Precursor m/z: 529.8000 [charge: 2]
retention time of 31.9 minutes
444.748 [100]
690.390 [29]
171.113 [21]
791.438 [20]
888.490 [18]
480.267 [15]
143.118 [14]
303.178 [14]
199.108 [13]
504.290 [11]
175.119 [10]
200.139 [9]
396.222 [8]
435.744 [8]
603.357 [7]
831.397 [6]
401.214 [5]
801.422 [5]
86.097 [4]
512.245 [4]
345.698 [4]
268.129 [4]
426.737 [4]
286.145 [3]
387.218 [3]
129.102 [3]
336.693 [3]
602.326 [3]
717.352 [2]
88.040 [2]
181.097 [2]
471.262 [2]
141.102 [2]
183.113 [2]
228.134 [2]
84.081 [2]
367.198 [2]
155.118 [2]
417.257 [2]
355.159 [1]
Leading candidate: VAPTSVSNKR
Confidence in the match: 0.99
Mods: none | Elemental formula: C44H79N15O15 | Calculated mass: 1057.5880 Da | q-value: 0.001 | Source protein: Uncharacterized protein (PBR_0146, D8DXW1) | Position in protein: 511-520 | Order not fixed by the main ion series: N8-K9
Fragment matches:
444.748 [100] y8++
690.390 [29] y6
171.113 [21] b2
791.438 [20] y7
888.490 [18] y8
480.267 [15] y9++
143.118 [14] a2
303.178 [14] ?
199.108 [13] int. PT
504.290 [11] y4
175.119 [10] y1
200.139 [9] ?
396.222 [8] y7++
435.744 [8] y8-H2O++
603.357 [7] y5
831.397 [6] ?
401.214 [5] ?
801.422 [5] ?
86.097 [4] ?
512.245 [4] ?
345.698 [4] y6++
268.129 [4] ?
426.737 [4] ?
286.145 [3] ?
387.218 [3] y7-H2O++
129.102 [3] ?
336.693 [3] y6-H2O++
602.326 [3] ?
717.352 [2] ?
88.040 [2] ?
181.097 [2] int. PT-H2O
471.262 [2] y9-H2O++
141.102 [2] ?
183.113 [2] ?
228.134 [2] ?
84.081 [2] immonium K-NH3
367.198 [2] ?
155.118 [2] ?
417.257 [2] y3
355.159 [1] ?

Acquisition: The sample was taken from Segatella baroniae B14. Prevotella bryantii B14 was grown anaerobically with or without monensin (ethanol vehicle control) and sampled over 72 h for label-free proteomics. The design compares monensin-treated and control cultures across time points, with triplicate cultures. Protein extraction, SDS-PAGE, in-gel tryptic digest, STAGE tips; nano-LC (C18, 110 min gradient) on Q Exactive HF-X, label-free quantification with MaxQuant. Sample conditions: strain: B14; material: cells; medium: M2-B. Proteins were cut into peptides with trypsin. For these spectra the fragmentation method was HCD.